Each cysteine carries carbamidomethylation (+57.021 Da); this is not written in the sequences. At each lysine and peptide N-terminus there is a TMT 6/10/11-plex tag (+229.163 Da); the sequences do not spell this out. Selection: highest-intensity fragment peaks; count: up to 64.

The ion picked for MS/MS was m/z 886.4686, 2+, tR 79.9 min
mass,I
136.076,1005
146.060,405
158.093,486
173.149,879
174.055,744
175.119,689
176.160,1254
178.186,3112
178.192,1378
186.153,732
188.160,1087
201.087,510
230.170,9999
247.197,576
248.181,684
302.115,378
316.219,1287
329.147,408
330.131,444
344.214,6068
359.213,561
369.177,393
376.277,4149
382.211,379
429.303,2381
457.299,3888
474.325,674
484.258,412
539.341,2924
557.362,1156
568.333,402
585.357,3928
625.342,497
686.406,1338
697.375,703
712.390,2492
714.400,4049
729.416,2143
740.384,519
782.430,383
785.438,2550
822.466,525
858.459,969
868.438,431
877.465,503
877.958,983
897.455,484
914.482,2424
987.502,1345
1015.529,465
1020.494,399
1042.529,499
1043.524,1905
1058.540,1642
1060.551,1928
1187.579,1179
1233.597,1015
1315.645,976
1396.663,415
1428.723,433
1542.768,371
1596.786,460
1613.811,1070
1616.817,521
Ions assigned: y1 (376.277); y2 (539.341); y3 (729.416); y4 (858.459); y5 (987.502); y6 (1058.540); y7 (1187.579); y8 (1315.645); y9 (1428.723); b1 (344.214); b2 (457.299); b3 (585.357); b4 (714.400); b5 (785.438); b6 (914.482); b7 (1043.524); b8 (1233.597); b9 (1396.663); y3-NH3 (712.390); b3-NH3 (568.333); b4-NH3 (697.375); b6-NH3 (897.455); a1 (316.219); a2 (429.303); a3 (557.362); a4 (686.406); a7 (1015.529); parent-H2O(2+) (877.465); parent-NH3(2+) (877.958); int(EA) (201.087); int(QEA) (329.147); int(EAE) (330.131); imm Y (136.076); whole tag (230.170)
ID: NLQEAEEW(+3.99)YK (0.90)
PTMs: oxidation to kynurenine on W8 | Formula: C74[13C]8H124N16[15N]2O25 | Explained intensity: 75% | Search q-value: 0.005 | Residues the ladder does not order: none

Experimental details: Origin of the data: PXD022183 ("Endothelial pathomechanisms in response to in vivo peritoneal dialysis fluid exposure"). Organism: Homo sapiens. Digestion of the proteins employed trypsin. The mass spectrometer used was Q Exactive, with HCD as the fragmentation method.